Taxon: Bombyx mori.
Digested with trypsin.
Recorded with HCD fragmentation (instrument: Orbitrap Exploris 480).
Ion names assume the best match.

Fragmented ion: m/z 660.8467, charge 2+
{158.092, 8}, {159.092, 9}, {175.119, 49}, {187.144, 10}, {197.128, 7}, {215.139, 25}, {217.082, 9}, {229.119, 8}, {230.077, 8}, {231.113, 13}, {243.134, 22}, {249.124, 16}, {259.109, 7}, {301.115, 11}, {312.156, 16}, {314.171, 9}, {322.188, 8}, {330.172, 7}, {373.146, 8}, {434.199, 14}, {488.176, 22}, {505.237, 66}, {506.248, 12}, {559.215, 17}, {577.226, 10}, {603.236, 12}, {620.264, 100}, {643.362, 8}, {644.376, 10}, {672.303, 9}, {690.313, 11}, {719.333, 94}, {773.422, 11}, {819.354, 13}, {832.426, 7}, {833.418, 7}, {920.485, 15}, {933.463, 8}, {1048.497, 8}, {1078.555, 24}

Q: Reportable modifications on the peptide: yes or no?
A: No, nothing to report.

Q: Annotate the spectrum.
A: 175.12: y1, 644.38: y5, 773.42: y6, 920.49: y7, 1078.56: y9, 243.13: b2, 158.09: y1-NH3, 312.16: b3-H2O, 215.14: a2

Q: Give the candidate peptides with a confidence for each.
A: LESAFEELLNR (confident)

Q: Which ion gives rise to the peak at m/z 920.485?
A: mz=920.485; ion=y7; description=the last 7 residues (FEELLNR), charge 1+

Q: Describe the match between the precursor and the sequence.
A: From the calculated m/z, 660.8433, an error of +5.1 ppm follows.